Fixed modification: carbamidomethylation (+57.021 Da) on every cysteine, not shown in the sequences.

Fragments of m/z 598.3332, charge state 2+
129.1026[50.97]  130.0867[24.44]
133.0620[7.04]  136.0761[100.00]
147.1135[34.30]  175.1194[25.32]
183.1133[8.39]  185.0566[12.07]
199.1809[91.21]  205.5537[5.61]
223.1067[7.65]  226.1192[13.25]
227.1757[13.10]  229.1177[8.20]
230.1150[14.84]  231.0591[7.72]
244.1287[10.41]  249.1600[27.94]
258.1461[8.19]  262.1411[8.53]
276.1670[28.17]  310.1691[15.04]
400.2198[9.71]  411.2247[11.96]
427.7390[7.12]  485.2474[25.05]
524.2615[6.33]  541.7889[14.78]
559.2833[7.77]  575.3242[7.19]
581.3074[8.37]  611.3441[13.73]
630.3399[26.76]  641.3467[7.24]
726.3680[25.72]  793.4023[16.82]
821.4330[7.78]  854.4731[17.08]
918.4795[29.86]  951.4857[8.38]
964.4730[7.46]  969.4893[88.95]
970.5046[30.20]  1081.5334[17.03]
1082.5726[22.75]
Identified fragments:
129.1026: y1-H2O
130.0867: y1-NH3
136.0761: imm Y
147.1135: y1
199.1809: a2
227.1757: b2
229.1177: internal ID
244.1287: internal DK
411.2247: y3
427.7390: y7++
485.2474: y8++
541.7889: y9++
611.3441: y5
726.3680: y6
854.4731: y7
951.4857: y8-H2O
969.4893: y8
1082.5726: y9
Best match: IIDKDSLTYK, probability 0.99
Monoisotopic mass: 1194.6496 Da | Mass error: +1.9 ppm | Cleavages seen: 7 of 9 | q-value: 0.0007 | Precursor neutral mass: 1194.652 Da | Order taken from the database: S6-L7, T8-Y9

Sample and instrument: Conditions of this sample: organism: Plasmodium falciparum; strain: NF54; extract: streptavidin pull-down of biotinylated proteins; method: nanoLC-MS/MS Orbitrap Exploris 480 DDA positive mode. Protein cleavage by trypsin. Ion dissociation was performed by HCD.